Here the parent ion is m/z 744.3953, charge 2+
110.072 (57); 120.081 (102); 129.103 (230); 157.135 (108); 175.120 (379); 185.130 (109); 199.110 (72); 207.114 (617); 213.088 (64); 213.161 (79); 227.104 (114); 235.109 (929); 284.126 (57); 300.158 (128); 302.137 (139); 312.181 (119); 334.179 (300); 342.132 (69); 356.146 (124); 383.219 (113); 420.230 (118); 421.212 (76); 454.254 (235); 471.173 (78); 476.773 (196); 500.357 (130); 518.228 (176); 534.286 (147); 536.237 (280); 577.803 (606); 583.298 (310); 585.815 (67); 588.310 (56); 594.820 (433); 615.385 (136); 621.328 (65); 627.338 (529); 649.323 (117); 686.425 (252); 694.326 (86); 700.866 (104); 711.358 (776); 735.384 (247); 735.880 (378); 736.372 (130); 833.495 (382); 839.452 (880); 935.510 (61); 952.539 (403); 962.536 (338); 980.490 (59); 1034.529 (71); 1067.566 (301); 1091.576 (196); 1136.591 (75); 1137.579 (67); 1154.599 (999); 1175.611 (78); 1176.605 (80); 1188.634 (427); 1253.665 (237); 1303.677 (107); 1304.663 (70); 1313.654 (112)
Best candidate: LADPEEFADIIVR
Reliability: 0.99
Modified residues: none
Calculated mass: 1486.7668 Da
Precursor error: +6.2 ppm
Intensity explained: 28%
Bonds covered: 9 of 12
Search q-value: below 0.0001
Protein match: Hydrophobe/amphiphile efflux-1 family RND transporter (C3Y92_18235, A0A4P6I4X7)
Location: 241-253
Measured neutral mass: 1486.776 Da
Residues whose order the peaks leave open: L1-A2, I10-V12
Ion assignments: 594.820: y10++ | 1188.634: y10 | 833.495: y7 | 175.120: y1 | 735.880: p-NH3++ | 962.536: y8 | 686.425: y6 | 735.384: p-H2O++ | 1091.576: y9 | 615.385: y5 | 500.357: y4 | 300.158: b3 | 356.146: internal-PEE | 185.130: b2 | 157.135: a2 | 120.081: imm(F) | 471.173: internal-DPEE | 342.132: internal-DPE | 585.815: y10-H2O++ | 284.126: internal-ADP

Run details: Sample conditions: material: cells; genotype: wild type; treatment: electron donor: methanol; dose: 20 mM; medium: sulfate basal medium with cobalt and vitamin B12; time: mid-exponential phase. The enzyme used for digestion was trypsin. Peptides were fragmented with HCD and the spectra were recorded on Orbitrap Exploris 480.